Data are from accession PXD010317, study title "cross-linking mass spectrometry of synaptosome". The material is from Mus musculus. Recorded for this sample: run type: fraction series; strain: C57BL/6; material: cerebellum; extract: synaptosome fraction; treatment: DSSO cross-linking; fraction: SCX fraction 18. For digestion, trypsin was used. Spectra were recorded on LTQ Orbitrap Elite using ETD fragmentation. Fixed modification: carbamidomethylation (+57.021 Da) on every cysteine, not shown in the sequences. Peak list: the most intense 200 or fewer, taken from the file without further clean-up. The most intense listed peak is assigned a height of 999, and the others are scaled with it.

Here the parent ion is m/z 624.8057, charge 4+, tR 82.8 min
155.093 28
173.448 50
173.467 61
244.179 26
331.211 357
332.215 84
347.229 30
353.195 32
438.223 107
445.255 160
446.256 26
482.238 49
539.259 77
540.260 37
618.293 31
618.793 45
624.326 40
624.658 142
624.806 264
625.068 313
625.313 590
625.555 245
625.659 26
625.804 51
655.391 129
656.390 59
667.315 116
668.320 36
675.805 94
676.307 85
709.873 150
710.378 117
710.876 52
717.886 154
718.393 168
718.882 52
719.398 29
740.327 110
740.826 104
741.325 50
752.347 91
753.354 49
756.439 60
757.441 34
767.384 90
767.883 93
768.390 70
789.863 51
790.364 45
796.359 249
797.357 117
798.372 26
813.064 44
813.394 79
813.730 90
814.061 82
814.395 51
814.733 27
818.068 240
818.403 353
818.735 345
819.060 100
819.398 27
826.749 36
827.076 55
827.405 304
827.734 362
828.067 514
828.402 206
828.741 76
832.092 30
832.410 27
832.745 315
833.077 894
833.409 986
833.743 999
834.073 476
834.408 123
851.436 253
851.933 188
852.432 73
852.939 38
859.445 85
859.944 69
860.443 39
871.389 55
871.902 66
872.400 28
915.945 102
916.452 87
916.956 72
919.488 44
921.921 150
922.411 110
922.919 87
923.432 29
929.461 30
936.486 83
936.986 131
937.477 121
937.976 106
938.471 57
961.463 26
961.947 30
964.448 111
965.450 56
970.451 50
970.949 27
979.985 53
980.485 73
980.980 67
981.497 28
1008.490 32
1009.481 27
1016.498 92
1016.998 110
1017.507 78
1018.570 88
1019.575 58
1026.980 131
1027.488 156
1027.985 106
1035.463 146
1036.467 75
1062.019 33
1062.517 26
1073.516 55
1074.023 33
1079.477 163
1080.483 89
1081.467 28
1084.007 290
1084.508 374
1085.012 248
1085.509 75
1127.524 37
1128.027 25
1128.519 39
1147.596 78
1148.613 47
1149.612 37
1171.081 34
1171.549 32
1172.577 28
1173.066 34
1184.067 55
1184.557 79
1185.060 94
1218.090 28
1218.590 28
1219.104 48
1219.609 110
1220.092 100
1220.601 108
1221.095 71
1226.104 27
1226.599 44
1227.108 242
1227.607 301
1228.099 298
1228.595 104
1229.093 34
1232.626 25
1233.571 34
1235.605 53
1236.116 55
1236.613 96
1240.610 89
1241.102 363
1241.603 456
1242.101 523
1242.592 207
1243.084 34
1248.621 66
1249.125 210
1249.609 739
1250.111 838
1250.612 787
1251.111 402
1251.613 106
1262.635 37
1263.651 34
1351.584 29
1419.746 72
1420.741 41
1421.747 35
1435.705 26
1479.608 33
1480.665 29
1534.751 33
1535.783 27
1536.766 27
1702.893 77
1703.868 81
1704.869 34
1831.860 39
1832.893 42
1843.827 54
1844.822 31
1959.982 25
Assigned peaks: c1+ at 155.093, z2+ at 244.179, z3+ at 331.211, z3+H+ at 332.215, y3+ at 347.229, c3+ at 353.195, z4+ at 445.255, z4+ isotope at 446.256, c4+ at 482.238, c5+ at 539.259, c5+ isotope at 540.260, c11++ at 618.293, c11++ isotope at 618.793, p++++ at 624.806, z6+ at 655.391, z6+ isotope at 656.390, c6+ at 667.315, c6+ isotope at 668.320, c12++ at 675.805, c12++ isotope at 676.307, z12++ at 709.873, z12++ isotope at 710.378, z12++ 2nd isotope at 710.876, c13++ at 740.327, c13++ isotope at 740.826, c13++ 2nd isotope at 741.325, z7+ at 756.439, z7+H+ at 757.441, z13++ at 767.384, z13++ isotope at 767.883, z13++ 2nd isotope at 768.390, c14++ at 789.863, c14++ isotope at 790.364, c7+ at 796.359, c7+ isotope at 797.357, p+++ at 832.745, p+++ isotope at 833.077, p+++ 2nd isotope at 833.409, p+++ 3rd isotope at 833.743, z15++ at 851.436, z15++ isotope at 851.933, z15++ 2nd isotope at 852.432, z15++ 3rd isotope at 852.939, c15++ at 871.389, z16++ at 915.945, z16++ isotope at 916.452, z16++ 2nd isotope at 916.956, c16++ at 921.921, c9+ at 964.448, c9+ isotope at 965.450, z17++ at 979.985, z17++ isotope at 980.485, z17++ 2nd isotope at 980.980, z18++ at 1008.490, z9+ at 1018.570, z9+H+ at 1019.575, c18++ at 1026.980, c18++ isotope at 1027.488, c18++ 2nd isotope at 1027.985, c10+ at 1079.477, c10+ isotope at 1080.483, c19++ at 1084.007, c19++ isotope at 1084.508, c19++ 2nd isotope at 1085.012, c19++ 3rd isotope at 1085.509, c20++ at 1127.524, c20++ isotope at 1128.027, c21++ at 1184.067, z11+ at 1262.635, z11+H+ at 1263.651, z12+H+ at 1419.746, z12+H+ isotope at 1420.741, z12+H+ 2nd isotope at 1421.747
Proposed peptide: HTPEGQEAPDRDEVYTIPNSLK
Certainty: 0.99
Modified residues: none
Calculated mass: 2495.1928 Da
Share of listed intensity explained: 39%
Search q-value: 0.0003
Order taken from the database: T2-P3, A8-P9, I17-P18